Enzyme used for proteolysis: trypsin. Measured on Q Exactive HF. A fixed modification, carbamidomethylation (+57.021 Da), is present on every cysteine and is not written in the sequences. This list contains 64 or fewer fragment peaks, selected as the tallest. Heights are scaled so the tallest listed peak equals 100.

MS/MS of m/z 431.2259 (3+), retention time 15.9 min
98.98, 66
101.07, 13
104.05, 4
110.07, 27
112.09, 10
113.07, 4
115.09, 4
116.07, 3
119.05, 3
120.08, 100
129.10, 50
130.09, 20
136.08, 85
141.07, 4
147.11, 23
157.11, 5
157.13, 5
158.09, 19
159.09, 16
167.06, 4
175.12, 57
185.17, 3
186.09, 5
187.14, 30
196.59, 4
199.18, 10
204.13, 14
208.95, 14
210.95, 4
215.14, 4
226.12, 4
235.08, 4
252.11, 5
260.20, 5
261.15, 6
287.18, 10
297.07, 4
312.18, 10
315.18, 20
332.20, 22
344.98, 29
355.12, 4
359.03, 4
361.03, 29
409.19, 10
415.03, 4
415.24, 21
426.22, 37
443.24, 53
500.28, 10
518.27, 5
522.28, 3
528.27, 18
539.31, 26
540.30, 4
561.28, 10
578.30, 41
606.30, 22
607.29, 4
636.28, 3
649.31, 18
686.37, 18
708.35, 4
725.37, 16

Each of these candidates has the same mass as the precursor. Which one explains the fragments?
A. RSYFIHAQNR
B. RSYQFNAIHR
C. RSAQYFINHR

C fits best.

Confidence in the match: 0.99
Matched peaks:
mz,ion
120.08,Imm-F
136.08,Imm-Y
175.12,y1
443.24,b4
578.30,a5
426.22,y3
110.07,Imm-H
539.31,y4
606.30,b5
415.24,a4
315.18,b3
158.09,b3^2
686.37,y5
101.07,Imm-Q
287.18,a3
409.19,y3-17
312.18,y2
112.09,Imm-R-17
157.11,y1-18
252.11,internal-NH
522.28,y4-17